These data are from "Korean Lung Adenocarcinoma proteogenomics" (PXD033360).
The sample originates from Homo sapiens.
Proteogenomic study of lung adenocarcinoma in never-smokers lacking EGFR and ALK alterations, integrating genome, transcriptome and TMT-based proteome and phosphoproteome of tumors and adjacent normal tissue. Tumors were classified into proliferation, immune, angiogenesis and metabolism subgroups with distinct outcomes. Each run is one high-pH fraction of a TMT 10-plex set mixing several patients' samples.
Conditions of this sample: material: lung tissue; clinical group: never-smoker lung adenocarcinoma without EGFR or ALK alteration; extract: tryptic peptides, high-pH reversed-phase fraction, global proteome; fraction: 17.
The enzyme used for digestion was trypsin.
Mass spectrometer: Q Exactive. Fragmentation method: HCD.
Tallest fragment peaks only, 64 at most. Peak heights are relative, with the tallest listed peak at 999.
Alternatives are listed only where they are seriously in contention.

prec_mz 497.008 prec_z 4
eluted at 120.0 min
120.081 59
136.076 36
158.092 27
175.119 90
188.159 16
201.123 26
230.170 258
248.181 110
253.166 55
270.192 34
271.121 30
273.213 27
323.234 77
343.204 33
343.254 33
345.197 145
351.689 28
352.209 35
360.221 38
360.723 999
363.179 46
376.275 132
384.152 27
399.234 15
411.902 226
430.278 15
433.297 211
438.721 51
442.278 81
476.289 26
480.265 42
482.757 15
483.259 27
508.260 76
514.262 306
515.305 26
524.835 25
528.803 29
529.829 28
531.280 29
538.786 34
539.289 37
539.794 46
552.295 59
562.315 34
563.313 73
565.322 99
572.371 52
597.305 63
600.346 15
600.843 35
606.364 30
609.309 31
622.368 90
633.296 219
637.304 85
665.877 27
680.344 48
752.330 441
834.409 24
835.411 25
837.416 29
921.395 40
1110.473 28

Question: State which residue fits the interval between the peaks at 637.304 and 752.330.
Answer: gap=115.026; residue=aspartate (D); residue mass=115.027

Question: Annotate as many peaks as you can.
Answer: 136.076 = immonium Y; 230.170 = cleaved tag; 270.192 = LR internal; 345.197 = b1; 352.209 = y4-17(2+); 360.723 = y4(2+); 376.275 = y1; 399.234 = LRE internal; 411.902 = y8(3+); 433.297 = y2; 480.265 = a2; 482.757 = y6(2+); 508.260 = b2; 514.262 = EDLR internal; 552.295 = y7-17(2+); 572.371 = y3-17; 609.309 = a3; 633.296 = b8(2+); 637.304 = b3; 752.330 = b4

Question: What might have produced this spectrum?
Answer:
- [TMT6plex]-DYEDLREDMRGK[TMT6plex] (secure, 99%)